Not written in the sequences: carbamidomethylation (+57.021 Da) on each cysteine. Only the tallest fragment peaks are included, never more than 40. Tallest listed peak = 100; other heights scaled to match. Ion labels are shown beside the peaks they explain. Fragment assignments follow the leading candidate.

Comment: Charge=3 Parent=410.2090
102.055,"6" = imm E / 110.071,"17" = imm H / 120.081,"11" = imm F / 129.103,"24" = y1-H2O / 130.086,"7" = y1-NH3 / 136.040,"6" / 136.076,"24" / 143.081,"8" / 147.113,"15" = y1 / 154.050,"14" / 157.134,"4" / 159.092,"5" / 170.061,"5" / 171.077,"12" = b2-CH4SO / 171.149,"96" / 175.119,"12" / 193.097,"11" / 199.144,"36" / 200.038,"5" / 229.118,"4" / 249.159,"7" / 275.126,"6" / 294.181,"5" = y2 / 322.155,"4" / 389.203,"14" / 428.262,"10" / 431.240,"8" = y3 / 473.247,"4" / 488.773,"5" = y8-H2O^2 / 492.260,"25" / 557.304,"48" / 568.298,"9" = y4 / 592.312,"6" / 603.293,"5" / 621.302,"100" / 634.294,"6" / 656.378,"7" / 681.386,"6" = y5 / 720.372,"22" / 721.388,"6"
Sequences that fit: {"SM(+15.99)EALIHHFK": "90%"}
Modifications: oxidation on M2
Theoretical neutral mass: 1227.6070 Da
Cleavages seen: 5 of 9
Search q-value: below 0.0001
Stretches of unproven order: S1-L5

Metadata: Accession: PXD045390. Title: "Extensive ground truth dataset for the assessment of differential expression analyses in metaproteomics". The peptides result from digestion with trypsin. Instrument = Orbitrap Exploris 480; fragmentation = HCD.